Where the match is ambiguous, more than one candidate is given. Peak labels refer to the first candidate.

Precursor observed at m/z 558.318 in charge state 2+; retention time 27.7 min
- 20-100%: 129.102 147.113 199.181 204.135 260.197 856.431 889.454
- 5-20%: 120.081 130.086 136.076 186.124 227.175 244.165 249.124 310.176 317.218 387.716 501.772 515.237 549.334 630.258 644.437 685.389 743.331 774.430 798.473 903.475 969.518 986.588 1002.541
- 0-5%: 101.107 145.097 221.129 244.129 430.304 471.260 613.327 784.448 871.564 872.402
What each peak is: {"101.107": "imm. K", "129.102": "y1-H2O", "130.086": "y1-NH3", "147.113": "y1", "199.181": "a2", "227.175": "b2", "260.197": "y2", "387.716": "y6²⁺", "501.772": "y8²⁺", "515.237": "DGRW internal", "774.430": "y6", "856.431": "b7", "889.454": "y7", "969.518": "b8", "1002.541": "y8"}
Interpretation: LLDGRWDIK (confident)
Monoisotopic mass: 1114.6135 Da | Intensity explained: 66% | Bonds covered: 5 of 8 | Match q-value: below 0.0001 | Taxon: Cellulophaga lytica | Observed mass: 1114.621 Da
Likely co-fragmented peptide: KDNITLLLGK (2+, m/z 557.85): y2 204.135, b2 244.129, y3 317.218, y4 430.304, b4 471.260, y6 644.437, b6 685.389, b7 798.473, y8 871.564, y9 986.588

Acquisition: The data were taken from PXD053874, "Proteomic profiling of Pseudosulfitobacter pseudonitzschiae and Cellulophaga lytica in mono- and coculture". Species in the dataset: Cellulophaga lytica and Pseudosulfitobacter pseudonitzschiae. Proteins were digested with trypsin. For these measurements the instrument was Orbitrap Exploris 480 and fragmentation was done by HCD.